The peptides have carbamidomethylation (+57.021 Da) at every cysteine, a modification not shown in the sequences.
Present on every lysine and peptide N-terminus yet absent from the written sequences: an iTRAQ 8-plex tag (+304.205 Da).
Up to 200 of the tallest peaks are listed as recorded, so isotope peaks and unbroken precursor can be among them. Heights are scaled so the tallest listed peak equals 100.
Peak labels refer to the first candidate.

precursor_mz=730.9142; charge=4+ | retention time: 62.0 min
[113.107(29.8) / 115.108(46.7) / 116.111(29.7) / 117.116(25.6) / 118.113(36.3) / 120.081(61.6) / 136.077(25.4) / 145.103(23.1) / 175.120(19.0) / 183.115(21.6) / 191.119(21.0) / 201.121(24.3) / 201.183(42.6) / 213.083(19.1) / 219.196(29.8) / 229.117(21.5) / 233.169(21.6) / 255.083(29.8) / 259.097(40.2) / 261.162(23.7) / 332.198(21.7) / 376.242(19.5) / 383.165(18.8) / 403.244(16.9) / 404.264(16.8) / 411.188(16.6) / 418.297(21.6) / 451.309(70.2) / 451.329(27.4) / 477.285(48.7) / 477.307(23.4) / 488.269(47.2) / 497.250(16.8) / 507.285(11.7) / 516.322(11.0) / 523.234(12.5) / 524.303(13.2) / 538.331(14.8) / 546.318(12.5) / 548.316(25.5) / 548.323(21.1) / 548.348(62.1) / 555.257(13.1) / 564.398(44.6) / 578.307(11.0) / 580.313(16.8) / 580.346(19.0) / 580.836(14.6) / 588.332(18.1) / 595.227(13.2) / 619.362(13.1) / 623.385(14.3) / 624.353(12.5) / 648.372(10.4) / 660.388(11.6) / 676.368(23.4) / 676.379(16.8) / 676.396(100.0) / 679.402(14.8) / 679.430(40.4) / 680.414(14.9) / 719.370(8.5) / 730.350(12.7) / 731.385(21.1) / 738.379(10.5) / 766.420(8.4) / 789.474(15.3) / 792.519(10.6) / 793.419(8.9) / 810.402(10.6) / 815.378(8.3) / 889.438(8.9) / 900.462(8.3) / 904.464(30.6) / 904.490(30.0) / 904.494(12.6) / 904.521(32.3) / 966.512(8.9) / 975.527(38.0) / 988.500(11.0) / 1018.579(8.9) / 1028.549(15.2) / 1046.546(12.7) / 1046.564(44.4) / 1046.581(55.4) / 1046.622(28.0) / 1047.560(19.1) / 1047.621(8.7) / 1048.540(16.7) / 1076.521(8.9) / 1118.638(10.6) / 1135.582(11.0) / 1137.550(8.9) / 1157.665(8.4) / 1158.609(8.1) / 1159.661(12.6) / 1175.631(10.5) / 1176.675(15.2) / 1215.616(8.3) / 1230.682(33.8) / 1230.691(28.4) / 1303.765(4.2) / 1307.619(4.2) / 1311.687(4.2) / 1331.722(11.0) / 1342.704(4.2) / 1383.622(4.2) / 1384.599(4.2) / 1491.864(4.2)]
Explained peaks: y2 +LK (564.40); y3 +D (679.43); y4 +L (792.52); y7 +PDN (1118.64); y8^2+ +G (588.33); b2 +TA (477.31); b3 +A (548.32); b4 +Q (676.40); b5 +L (789.47); b6 +D (904.49); b7 +A (975.53); b8 +A (1046.58); b9 +L (1159.66); b10 +A (1230.69); y8-H2O (1157.67); y8-NH3 (1158.61); b8-H2O (1028.55); a8 (1018.58); internal LAF (332.20); tag reporter (113.11); tag reporter (115.11); tag reporter (116.11); tag reporter (117.12); tag reporter (118.11)
Proposed peptides:
- TAAQLDAALAFLAAIGPDNLDLK | very strong, 99%
Modified residues: only the fixed ones
Chemical formula: C118[13C]14H218N32[15N]2O39
Bonds covered: 14 of 22
Protein: glutamine--tRNA ligase (Ahy_B09g099860, A0A444XUY1)
Residues: 90-112
Species: Arachis hypogaea
Precursor neutral mass: 2919.628 Da

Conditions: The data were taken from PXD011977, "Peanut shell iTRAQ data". The biological material was derived from Arachis hypogaea. Conditions of this sample: run type: fraction series; material: shell; extract: high-pH reversed-phase peptide fraction; itraq channels: mixed treatment conditions. Proteins were cut into peptides with trypsin. The experiment used TripleTOF 5600 as its mass spectrometer.